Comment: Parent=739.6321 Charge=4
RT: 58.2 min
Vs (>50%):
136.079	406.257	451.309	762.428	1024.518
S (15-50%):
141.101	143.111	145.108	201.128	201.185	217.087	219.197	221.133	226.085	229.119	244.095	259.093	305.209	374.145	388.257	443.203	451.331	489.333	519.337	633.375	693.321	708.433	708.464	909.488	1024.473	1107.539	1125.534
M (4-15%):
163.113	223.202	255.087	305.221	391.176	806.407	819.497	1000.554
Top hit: [iTRAQ8plex]-TINEFDTFQDVLDIYEGSLK[iTRAQ8plex]
Probability: 0.90
Other possibilities: none found
Molecular formula: C120[13C]14H207N29[15N]2O43; Calculated monoisotopic mass: 2954.5374 Da; Precursor error: -12.9 ppm; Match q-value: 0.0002; Precursor neutral mass: 2954.499 Da; Residues the ladder does not order: T7-I14, Y15-E16, G17-L19
Peak identities: 305.209 = tag ion; 406.257 = b1; 451.309 = y1; 519.337 = b2; 633.375 = b3; 708.464 = y4; 762.428 = b4; 819.497 = y5-H2O; 909.488 = b5; 1000.554 = y6; 1024.518 = b6; 1107.539 = b7-H2O

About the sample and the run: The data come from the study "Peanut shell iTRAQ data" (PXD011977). The analysed material came from Arachis hypogaea. Conditions of this sample: run type: fraction series; material: shell; extract: high-pH reversed-phase peptide fraction; itraq channels: mixed treatment conditions. Protease for the digest: trypsin. The instrument in this experiment was TripleTOF 5600.